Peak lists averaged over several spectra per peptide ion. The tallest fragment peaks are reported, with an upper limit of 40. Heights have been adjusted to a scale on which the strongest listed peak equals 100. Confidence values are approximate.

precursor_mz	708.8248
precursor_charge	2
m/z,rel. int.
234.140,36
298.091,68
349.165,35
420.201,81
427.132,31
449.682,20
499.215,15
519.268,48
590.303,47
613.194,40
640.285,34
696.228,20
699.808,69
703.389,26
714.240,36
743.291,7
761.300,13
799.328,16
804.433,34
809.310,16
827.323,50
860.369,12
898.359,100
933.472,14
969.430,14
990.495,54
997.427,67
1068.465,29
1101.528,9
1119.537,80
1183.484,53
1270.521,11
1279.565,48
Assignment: HC[Carbamidomethyl]EGETLAVADSK, probability 99%
Modified residues: carbamidomethylation on C2
Elemental formula: C57H93N17O23S
Calculated monoisotopic mass: 1415.6351 Da
Explained intensity: 97%
Fragment annotation:
234.140	y2
349.165	y3
420.201	y4
519.268	y5
590.303	y6
703.389	y7
804.433	y8
933.472	y9
990.495	y10
1119.537	y11
1279.565	y12
640.285	y12^2
298.091	b2
427.132	b3
613.194	b5
714.240	b6
827.323	b7
898.359	b8
449.682	b8^2
997.427	b9
499.215	b9^2
1068.465	b10
1183.484	b11
1270.521	b12
1101.528	y11-H2O
696.228	b6-H2O
809.310	b7-H2O
799.328	a7
969.430	a9
699.808	p-H2O^2

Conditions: In terms of species, the sample is from Zea mays. These are CID spectra.